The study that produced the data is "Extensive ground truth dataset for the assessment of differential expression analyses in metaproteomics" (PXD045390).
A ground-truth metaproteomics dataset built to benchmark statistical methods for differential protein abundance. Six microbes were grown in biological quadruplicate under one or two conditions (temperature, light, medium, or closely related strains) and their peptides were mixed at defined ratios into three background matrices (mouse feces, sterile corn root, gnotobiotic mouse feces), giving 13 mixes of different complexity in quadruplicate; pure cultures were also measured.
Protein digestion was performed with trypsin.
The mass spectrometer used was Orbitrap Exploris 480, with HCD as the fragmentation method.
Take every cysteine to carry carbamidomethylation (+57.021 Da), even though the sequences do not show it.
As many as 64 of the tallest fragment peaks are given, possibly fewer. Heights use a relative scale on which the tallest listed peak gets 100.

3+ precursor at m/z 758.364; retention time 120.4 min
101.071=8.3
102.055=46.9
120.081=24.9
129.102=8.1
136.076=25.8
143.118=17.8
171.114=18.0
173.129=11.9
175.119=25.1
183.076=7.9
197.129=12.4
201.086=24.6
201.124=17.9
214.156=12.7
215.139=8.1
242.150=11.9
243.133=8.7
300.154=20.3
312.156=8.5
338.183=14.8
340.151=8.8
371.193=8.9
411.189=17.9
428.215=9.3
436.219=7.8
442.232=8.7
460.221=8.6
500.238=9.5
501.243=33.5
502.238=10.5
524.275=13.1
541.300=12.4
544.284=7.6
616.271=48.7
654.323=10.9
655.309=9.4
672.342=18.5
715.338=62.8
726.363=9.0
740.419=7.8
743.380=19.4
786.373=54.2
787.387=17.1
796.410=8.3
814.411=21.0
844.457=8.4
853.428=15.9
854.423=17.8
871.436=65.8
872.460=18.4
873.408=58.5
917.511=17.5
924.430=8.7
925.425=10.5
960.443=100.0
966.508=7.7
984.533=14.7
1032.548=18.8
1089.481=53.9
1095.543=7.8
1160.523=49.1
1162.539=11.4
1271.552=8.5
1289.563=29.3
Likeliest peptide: QLDALMAAGLEAESSAVDYYR
Conf.: 0.99
PTMs: none | Formula: C98H153N25O35S | Explained intensity: 80% | Backbone bonds with an ion: 18 of 20 | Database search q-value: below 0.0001 | Order not shown by the fragments: Q1-L2, D3-A4
Marked peaks: 175.119 is y1, 338.183 is y2, 501.243 is y3, 616.271 is y4, 715.338 is y5, 786.373 is y6, 873.408 is y7, 960.443 is y8, 1089.481 is y9, 1160.523 is y10, 1289.563 is y11, 242.150 is b2, 428.215 is b4, 541.300 is b5, 672.342 is b6, 743.380 is b7, 814.411 is b8, 871.436 is b9, 984.533 is b10, 1271.552 is y11-H2O, 340.151 is b3-NH3, 411.189 is b4-NH3, 524.275 is b5-NH3, 654.323 is b6-H2O, 655.309 is b6-NH3, 726.363 is b7-NH3, 796.410 is b8-H2O, 853.428 is b9-H2O, 854.423 is b9-NH3, 966.508 is b10-H2O, 1095.543 is b11-H2O, 101.071 is a1, 214.156 is a2, 143.118 is int GL-CO, 171.114 is int GL, 183.076 is int EA-H2O, 201.086 is int EA, 215.139 is int LE-CO, 243.133 is int LE, 300.154 is int LDA, 371.193 is int AGLE, 102.055 is immonium E, 136.076 is immonium Y